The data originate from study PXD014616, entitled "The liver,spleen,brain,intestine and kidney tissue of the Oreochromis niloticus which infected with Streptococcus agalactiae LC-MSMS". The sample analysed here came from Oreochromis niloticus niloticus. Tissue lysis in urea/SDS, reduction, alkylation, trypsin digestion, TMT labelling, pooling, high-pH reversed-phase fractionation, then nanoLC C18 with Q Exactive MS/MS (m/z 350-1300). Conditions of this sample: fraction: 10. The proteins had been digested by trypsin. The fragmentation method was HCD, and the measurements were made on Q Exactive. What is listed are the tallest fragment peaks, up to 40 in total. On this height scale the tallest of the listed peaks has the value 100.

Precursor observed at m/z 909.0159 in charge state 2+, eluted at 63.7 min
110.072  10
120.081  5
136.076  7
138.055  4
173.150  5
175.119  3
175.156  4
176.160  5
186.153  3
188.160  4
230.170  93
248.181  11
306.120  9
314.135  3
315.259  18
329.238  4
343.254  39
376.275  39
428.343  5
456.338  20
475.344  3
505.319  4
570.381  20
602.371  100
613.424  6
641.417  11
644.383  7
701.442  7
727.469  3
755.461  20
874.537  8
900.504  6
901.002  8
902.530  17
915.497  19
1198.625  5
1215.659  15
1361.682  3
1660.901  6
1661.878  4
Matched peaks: [(376.275, "y1 +K[TMT6plex]"), (505.319, "y2 +E"), (602.371, "y3 +P"), (915.497, "y6 +PTD"), (1361.682, "y10"), (343.254, "b1 +[TMT6plex]-L"), (456.338, "b2 +I"), (570.381, "b3 +N"), (641.417, "b4 +A"), (755.461, "b5 +N"), (902.530, "b6 +F"), (1215.659, "b9 +PTD"), (1198.625, "b9-17"), (315.259, "a1"), (428.343, "a2"), (613.424, "a4"), (727.469, "a5"), (874.537, "a6"), (900.504, "precursor-17(2+)"), (314.135, "PTD internal"), (120.081, "Imm-F"), (230.170, "tag ion"), (901.002, "precursor-17(2+) iso1")]
Candidate sequences:
1) [TMT6plex]-LINANFPTDPEK[TMT6plex]	99%
Molecular formula: C77[13C]8H135N17[15N]2O24; Precursor mass error: +2.0 ppm; Bond coverage: 9 of 11